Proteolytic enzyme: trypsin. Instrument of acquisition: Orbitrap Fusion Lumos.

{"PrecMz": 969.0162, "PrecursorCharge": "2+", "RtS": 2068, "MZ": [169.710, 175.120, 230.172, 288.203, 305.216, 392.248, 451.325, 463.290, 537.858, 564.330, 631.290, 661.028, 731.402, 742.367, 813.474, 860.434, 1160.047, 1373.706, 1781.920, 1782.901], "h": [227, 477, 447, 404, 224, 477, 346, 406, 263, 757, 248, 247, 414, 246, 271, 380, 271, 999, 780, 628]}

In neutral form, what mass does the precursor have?
1936.018 Da, i.e. (m/z − 1.00728) × 2.

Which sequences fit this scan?
[TMTpro]-SATPSLSEEQVSELR 0.99

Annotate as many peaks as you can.
175.120 = y1, 288.203 = y2, 305.216 = whole tag, 392.248 = b1, 463.290 = b2, 564.330 = b3, 731.402 = y6, 860.434 = y7, 1373.706 = y12

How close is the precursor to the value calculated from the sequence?
m/z (calc) = 969.0110; error = +5.4 ppm.

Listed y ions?
y1, y2, y6, y7 and y12.